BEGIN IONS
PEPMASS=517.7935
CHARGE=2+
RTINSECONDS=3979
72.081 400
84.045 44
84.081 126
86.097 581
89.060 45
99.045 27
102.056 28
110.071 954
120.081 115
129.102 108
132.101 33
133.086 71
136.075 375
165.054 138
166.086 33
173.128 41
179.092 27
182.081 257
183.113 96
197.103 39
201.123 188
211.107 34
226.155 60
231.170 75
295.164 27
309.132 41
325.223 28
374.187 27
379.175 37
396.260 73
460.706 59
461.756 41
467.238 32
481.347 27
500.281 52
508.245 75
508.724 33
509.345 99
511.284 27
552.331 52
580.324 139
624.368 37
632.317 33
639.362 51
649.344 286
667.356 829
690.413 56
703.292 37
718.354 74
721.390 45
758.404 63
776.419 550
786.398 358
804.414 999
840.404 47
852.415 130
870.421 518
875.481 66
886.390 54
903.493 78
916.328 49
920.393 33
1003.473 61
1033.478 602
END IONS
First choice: RYFISHVL
Assignment confidence: 0.98
Modified residues: none
Chemical formula: C50H75N13O11
Monoisotopic mass: 1033.5709 Da
Precursor error: +1.5 ppm
Intensity explained: 63%
Protein: Ribonucleoside-diphosphate reductase subunit M2 (RRM2, P31350)
Location: 124-131
Organism: Homo sapiens
Observed mass: 1033.572 Da
Peak labels: 132.101 y1 +L | 231.170 y2 +V | 467.238 b3 +RYF | 580.324 b4 +I | 667.356 b5 +S | 804.414 b6 +H | 649.344 b5-18 | 786.398 b6-18 | 552.331 a4 | 639.362 a5 | 776.419 a6 | 173.128 internal IS-28 | 183.113 internal IS-18 | 201.123 internal IS | 72.081 imm(V) | 86.097 imm(L/I) | 110.071 imm(H) | 120.081 imm(F) | 136.075 imm(Y)

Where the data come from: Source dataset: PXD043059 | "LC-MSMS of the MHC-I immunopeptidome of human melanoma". Source organism: Homo sapiens. Conditions of this sample: extract: MHC class I immunoprecipitated peptides. Protease: none. Acquisition instrument: orbitrap.